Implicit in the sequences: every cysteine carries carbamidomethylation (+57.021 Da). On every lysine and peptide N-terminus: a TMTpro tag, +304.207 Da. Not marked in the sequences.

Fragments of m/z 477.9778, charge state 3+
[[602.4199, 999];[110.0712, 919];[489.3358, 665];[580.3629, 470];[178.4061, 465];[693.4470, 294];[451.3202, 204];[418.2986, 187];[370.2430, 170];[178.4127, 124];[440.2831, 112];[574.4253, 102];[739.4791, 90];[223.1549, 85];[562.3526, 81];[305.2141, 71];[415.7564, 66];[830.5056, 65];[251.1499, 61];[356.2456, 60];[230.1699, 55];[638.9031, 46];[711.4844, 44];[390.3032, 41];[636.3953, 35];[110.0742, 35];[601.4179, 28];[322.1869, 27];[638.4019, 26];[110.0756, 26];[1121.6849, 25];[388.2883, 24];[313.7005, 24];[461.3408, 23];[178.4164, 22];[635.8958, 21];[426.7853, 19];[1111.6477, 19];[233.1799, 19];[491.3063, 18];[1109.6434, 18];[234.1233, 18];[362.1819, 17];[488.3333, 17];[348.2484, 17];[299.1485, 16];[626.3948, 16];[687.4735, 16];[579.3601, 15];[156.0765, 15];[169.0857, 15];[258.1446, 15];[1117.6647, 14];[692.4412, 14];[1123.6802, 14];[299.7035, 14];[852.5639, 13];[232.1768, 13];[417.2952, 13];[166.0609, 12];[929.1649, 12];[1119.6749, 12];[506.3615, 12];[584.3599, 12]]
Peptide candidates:
* IALHIEK (0.99)
Mass error: +0.7 ppm; Neutral mass: 1430.912 Da; Residues whose order the peaks leave open: none
Fragment matches:
- imm. H, 110.07
- int LH-CO, 223.15
- int LH, 251.15
- tag ion, 305.21
- int ALH, 322.19
- b4 2+, 370.24
- a1, 390.30
- y4 2+, 415.76
- b1, 418.30
- b5 2+, 426.79
- y1, 451.32
- a2, 461.34
- b2, 489.34
- b6 2+, 491.31
- y2-H2O, 562.35
- a3, 574.43
- y2, 580.36
- b3, 602.42
- y3, 693.45
- a4, 711.48
- b4, 739.48
- y4, 830.51
- b5, 852.56

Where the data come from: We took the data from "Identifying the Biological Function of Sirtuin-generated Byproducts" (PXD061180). The biological material was derived from Homo sapiens. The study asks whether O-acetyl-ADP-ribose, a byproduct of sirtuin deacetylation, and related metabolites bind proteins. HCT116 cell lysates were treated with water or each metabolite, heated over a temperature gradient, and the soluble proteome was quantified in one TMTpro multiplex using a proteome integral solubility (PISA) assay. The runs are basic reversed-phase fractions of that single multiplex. The sample: strain: HCT116; material: cell lysate; extract: soluble fraction after 48-58 °C heat gradient; multiplexed treatments: water control, O-acetyl-ADP-ribose, ADP-ribose, nicotinamide, NAD, AMP (1 mM each). Protein digestion was performed with trypsin. The fragmentation method was HCD, and the measurements were made on Orbitrap Fusion Lumos.